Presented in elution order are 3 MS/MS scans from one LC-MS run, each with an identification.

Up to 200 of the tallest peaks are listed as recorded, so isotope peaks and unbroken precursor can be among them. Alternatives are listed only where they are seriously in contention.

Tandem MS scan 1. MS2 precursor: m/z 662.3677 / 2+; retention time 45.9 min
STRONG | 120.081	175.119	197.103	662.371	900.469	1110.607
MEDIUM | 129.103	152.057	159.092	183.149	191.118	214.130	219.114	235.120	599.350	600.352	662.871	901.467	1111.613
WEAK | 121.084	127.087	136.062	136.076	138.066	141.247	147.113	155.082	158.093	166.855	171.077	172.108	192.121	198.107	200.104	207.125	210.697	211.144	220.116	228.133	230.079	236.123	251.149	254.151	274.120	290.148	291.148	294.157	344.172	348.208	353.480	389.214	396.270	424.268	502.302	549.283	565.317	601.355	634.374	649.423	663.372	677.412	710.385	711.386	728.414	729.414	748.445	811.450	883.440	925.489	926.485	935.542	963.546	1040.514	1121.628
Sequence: GRPIPGVAQSWR (0.99)
Fragment ions:
175.12: y(1)+ +R
900.47: y(8)+
1110.61: y(10)+ +PI
214.13: b(2)+ +GR
424.27: b(4)+ +PI
677.41: b(7)+ +PGV
748.45: b(8)+ +A
963.55: b(10)+ +QS
158.09: y(1)-NH3+
344.17: y(2)-NH3+
883.44: y(8)-NH3+
197.10: b(2)-NH3+
294.16: b(3)-NH3+
396.27: a(4)+
935.54: a(10)+
662.37: precursor++
127.09: internal PG-CO
155.08: internal PG
172.11: internal AQ-CO
183.15: internal PI-CO
200.10: internal AQ
211.14: internal PI
228.13: internal GVA
254.15: internal PGV
274.12: internal SW
159.09: immonium W
198.11: b(2)-NH3+ iso1
662.87: precursor++ iso1
663.37: precursor++ iso2
901.47: y(8)+ iso1
1111.61: y(10)+ iso1

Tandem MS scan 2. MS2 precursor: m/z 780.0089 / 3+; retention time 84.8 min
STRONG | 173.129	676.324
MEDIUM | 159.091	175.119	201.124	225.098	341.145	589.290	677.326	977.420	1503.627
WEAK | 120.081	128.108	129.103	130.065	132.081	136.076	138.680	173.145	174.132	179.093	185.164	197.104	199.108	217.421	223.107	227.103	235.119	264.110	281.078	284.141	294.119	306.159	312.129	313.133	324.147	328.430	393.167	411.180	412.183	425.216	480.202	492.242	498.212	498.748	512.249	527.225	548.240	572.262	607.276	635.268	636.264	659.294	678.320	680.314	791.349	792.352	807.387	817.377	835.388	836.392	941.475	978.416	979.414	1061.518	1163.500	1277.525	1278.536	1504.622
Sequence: TVSHSWHPENWGEDSPWMR (0.99)
Fragment ions:
175.12: y(1)+ +R
306.16: y(2)+ +M
492.24: y(3)+ +W
589.29: y(4)+ +P
676.32: y(5)+ +S
791.35: y(6)+ +D
977.42: y(8)+ +GE
1163.50: y(9)+ +W
1277.53: y(10)+ +N
1503.63: y(12)+ +PE
201.12: b(2)+ +TV
425.22: b(4)+ +SH
512.25: b(5)+ +S
835.39: b(7)+ +WH
572.26: y(4)-NH3+
659.29: y(5)-NH3+
480.20: y(8)-H2O++
680.31: b(6)-H2O+
817.38: b(7)-H2O+
173.13: a(2)+
807.39: a(7)+
197.10: internal SH-CO
199.11: internal PE-CO
225.10: internal SH
227.10: internal PE
235.12: internal HP
284.14: internal PW
294.12: internal SHS-H2O
312.13: internal SHS
324.15: internal WH
341.15: internal PEN
393.17: internal HSW-H2O
411.18: internal HSW
498.21: internal SHSW
527.23: internal PENW
548.24: internal HSWH
159.09: immonium W
174.13: a(2)+ iso1
313.13: internal SHS iso1
412.18: internal HSW iso1
677.33: y(5)+ iso1
836.39: b(7)+ iso1
978.42: y(8)+ iso1
979.41: y(8)+ iso2
1278.54: y(10)+ iso1
1504.62: y(12)+ iso1

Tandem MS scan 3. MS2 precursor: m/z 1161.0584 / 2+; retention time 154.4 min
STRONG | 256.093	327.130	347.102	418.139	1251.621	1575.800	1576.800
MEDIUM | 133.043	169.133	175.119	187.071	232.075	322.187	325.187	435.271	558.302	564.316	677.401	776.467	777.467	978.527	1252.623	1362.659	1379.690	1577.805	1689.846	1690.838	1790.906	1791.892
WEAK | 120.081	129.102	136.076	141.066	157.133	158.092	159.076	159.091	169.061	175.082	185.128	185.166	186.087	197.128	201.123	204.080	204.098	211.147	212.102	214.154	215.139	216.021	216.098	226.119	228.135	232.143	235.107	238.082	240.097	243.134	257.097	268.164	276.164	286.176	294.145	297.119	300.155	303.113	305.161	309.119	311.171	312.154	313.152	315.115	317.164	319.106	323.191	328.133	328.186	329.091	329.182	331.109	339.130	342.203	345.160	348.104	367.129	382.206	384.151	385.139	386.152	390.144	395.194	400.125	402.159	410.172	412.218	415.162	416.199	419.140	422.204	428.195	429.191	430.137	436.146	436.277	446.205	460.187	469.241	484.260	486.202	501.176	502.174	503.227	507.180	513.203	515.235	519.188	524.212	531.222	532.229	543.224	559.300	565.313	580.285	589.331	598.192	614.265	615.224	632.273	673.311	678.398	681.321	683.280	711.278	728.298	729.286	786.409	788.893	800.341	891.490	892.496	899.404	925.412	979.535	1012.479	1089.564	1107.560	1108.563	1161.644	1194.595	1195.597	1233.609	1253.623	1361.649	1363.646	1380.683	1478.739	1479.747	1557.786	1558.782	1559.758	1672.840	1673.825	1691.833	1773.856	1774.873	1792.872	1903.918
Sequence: DAC(cam)AITNPVQGSESDVIEIFR (0.99)
Fragment ions:
175.12: y(1)+ +R
322.19: y(2)+ +F
435.27: y(3)+ +I
564.32: y(4)+ +E
677.40: y(5)+ +I
776.47: y(6)+ +V
891.49: y(7)+ +D
978.53: y(8)+ +S
1107.56: y(9)+ +E
1194.60: y(10)+ +S
1251.62: y(11)+ +G
1379.69: y(12)+ +Q
1478.74: y(13)+ +V
1575.80: y(14)+ +P
1689.85: y(15)+ +N
1790.91: y(16)+ +T
187.07: b(2)+ +DA
347.10: b(3)+ +C(cam)
418.14: b(4)+ +A
531.22: b(5)+ +I
632.27: b(6)+ +T
158.09: y(1)-NH3+
305.16: y(2)-NH3+
1089.56: y(9)-H2O+
1233.61: y(11)-H2O+
1362.66: y(12)-NH3+
1557.79: y(14)-H2O+
1558.78: y(14)-NH3+
1773.86: y(16)-NH3+
169.06: b(2)-H2O+
329.09: b(3)-H2O+
400.13: b(4)-H2O+
614.27: b(6)-H2O+
728.30: b(7)-H2O+
729.29: b(7)-NH3+
925.41: b(9)-NH3+
159.08: a(2)+
319.11: a(3)+
390.14: a(4)+
503.23: a(5)+
157.13: internal AI-CO
169.13: internal PV-CO
185.13: internal AI
186.09: internal QG
197.13: internal PV
204.08: internal AC(cam)-CO
212.10: internal NP
215.14: internal IT
216.10: internal TN
228.14: internal VQ
232.08: internal AC(cam)
243.13: internal IE
268.16: internal AIT-H2O
286.18: internal AIT
303.11: internal AC(cam)A
311.17: internal NPV
313.15: internal TNP
325.19: internal PVQ
328.19: internal DVI
329.18: internal ITN
342.20: internal VIE
345.16: internal C(cam)AI
382.21: internal PVQG
402.16: internal QGSE
412.22: internal TNPV
416.20: internal AC(cam)AI
419.14: internal SESD
446.21: internal C(cam)AIT
469.24: internal PVQGS
120.08: immonium F
133.04: immonium C(cam)
323.19: y(2)+ iso1
348.10: b(3)+ iso1
436.28: y(3)+ iso1
532.23: b(5)+ iso1
678.40: y(5)+ iso1
777.47: y(6)+ iso1
892.50: y(7)+ iso1
979.54: y(8)+ iso1
1108.56: y(9)+ iso1
1195.60: y(10)+ iso1
1252.62: y(11)+ iso1
1253.62: y(11)+ iso2
1380.68: y(12)+ iso1
1479.75: y(13)+ iso1
1576.80: y(14)+ iso1
1577.81: y(14)+ iso2
1690.84: y(15)+ iso1
1691.83: y(15)+ iso2
1774.87: y(16)-NH3+ iso1

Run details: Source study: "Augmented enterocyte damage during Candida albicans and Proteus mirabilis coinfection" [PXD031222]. Organisms in this study: Candida albicans and Proteus mirabilis HI4320. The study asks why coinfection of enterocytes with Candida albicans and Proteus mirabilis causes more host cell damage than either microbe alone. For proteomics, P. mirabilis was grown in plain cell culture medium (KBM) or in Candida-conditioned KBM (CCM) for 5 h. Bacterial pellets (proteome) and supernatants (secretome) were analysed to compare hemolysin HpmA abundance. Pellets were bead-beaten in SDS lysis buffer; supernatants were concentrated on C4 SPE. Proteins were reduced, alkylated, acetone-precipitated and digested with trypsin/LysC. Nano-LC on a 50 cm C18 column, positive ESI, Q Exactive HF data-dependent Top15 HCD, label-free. The sample: strain: HI4320; medium: KBM cell culture medium; treatment: none (unconditioned medium); time: 5 h. Peptides were produced with trypsin as the protease. Data acquired on Q Exactive HF.